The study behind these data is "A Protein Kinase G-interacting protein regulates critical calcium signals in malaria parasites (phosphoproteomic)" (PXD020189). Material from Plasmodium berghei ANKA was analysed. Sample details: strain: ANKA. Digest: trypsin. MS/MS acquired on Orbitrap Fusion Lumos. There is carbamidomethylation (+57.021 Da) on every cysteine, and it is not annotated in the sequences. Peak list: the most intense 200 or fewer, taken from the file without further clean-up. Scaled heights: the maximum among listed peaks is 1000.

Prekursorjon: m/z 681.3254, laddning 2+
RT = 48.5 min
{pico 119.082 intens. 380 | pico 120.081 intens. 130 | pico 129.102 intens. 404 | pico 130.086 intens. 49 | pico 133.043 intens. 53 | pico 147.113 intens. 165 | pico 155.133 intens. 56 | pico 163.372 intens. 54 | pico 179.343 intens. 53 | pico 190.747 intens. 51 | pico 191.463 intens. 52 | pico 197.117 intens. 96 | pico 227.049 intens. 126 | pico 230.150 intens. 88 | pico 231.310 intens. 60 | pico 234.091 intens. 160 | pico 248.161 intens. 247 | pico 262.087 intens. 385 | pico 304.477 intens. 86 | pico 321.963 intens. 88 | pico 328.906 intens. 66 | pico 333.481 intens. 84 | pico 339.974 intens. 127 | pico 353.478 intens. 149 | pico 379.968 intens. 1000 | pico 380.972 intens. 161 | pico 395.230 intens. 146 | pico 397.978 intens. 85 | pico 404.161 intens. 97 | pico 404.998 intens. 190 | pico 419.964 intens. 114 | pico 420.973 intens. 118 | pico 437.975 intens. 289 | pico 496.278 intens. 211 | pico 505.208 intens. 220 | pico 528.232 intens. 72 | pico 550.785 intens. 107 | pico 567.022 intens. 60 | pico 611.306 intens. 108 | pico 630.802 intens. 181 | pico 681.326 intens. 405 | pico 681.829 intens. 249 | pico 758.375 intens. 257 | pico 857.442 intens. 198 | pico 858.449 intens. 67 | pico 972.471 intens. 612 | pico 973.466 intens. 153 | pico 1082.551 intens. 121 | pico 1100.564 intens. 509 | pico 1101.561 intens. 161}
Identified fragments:
  120.081 F immonium
  129.102 y1-H2O
  130.086 y1-NH3
  133.043 C(cam) immonium
  147.113 y1
  230.150 y2-H2O
  234.091 a2
  248.161 y2
  262.087 b2
  395.230 y3
  404.161 internal CKD
  496.278 y4
  505.208 b4
  550.785 y9^2
  611.306 y5
  630.802 y10^2
  681.326 prec^2
  681.829 prec^2+i
  758.375 y6
  857.442 y7
  858.449 y7+i
  972.471 y8
  973.466 y8+i
  1082.551 y9-H2O
  1100.564 y9
  1101.561 y9+i
Candidates, best first:
  TCKDVFDTFTK 0.99
Modifications: only the fixed ones
Molecular formula: C60H92N14O20S
Calculated mass: 1360.6333 Da
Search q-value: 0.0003